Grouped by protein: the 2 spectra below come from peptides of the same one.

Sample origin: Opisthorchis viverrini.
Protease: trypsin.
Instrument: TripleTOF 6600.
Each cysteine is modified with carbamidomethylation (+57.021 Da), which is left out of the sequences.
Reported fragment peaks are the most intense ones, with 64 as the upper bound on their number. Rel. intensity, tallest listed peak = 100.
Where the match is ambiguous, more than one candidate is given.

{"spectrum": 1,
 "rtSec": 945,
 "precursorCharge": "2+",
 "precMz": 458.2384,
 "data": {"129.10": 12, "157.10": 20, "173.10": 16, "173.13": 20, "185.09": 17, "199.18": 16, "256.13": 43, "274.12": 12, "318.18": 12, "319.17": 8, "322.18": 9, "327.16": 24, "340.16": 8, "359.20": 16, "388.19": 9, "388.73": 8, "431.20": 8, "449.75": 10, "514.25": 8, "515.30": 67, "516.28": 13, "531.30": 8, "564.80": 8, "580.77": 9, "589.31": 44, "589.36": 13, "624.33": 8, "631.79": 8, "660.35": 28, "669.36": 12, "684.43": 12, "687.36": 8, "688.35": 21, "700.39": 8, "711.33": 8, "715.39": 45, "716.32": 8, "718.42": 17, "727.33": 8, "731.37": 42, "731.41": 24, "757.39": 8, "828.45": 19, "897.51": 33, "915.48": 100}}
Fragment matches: y3 = 359.20; y5 = 589.31; y6 = 660.35; y8 = 828.45; b2 = 185.09; b3 = 256.13; b4 = 327.16; precursor = 915.48; internal AAM = 274.12
Match: SPAAMVPSR
Confidence: 0.95

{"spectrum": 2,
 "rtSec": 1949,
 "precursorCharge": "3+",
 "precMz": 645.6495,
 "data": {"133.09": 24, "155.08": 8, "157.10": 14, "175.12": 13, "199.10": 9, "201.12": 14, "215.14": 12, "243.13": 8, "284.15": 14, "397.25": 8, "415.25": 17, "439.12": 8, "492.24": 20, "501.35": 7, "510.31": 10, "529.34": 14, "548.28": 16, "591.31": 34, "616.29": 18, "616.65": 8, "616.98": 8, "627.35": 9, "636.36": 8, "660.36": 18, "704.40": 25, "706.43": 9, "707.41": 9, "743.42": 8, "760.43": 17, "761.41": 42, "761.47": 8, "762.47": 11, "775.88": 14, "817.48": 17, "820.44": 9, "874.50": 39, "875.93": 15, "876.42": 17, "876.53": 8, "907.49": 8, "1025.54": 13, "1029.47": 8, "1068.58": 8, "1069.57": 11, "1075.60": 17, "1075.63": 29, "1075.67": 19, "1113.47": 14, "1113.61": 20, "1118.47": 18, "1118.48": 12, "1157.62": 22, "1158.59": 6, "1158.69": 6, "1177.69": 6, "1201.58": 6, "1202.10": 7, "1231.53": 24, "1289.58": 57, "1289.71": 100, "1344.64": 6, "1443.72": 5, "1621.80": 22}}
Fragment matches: y1 = 175.12; y3 = 492.24; y4 = 591.31; y5 = 704.40; y6 = 817.48; y12^2 = 775.88; y13 = 1621.80; y14^2 = 875.93; b10 = 1118.47; b11^2 = 616.29; b12 = 1344.64; b13 = 1443.72
Match: SPEAFRGDEELIVWMR
Confidence: 0.99

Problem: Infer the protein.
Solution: CDC50 family protein, LEM3 family (X801_08682, A0A1S8WM47).

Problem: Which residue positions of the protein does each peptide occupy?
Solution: SPAAMVPSR (39-47), SPEAFRGDEELIVWMR (203-218).

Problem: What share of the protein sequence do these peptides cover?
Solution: The sequence coverage is 25 of 308 residues, equal to 8%.